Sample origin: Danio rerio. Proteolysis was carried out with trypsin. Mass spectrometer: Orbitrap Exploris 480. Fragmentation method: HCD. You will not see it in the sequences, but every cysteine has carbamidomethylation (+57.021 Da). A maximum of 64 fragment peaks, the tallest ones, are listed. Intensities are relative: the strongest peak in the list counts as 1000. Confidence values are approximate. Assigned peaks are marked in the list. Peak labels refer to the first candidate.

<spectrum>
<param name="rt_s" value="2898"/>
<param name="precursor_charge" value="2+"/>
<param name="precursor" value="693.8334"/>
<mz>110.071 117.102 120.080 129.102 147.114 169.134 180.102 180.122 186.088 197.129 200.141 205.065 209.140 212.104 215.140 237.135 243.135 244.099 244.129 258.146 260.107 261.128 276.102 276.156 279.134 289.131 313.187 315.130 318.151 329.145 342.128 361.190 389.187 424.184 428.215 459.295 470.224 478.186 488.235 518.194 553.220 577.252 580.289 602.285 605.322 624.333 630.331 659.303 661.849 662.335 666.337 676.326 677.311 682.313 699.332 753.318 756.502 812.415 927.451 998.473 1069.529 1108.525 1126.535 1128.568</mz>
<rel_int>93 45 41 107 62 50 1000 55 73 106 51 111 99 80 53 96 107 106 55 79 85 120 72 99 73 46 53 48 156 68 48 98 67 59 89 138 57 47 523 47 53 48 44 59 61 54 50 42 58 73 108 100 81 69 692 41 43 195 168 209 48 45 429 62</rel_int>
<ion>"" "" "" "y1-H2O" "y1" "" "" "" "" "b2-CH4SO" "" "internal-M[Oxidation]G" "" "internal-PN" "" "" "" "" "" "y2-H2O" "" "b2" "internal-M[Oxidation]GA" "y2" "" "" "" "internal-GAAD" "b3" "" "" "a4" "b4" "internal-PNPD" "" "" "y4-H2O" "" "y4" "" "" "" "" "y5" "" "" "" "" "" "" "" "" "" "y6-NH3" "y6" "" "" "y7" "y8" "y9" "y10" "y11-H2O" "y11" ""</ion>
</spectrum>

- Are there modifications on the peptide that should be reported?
  Yes. What should be reported: oxidation on M2.

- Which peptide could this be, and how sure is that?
  LM[Oxidation]GAADLPNPDEK
Probability: 99%

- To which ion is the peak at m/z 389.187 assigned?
  mz=389.187; ion=b4; description=the first 4 residues (LMGA), charge 1+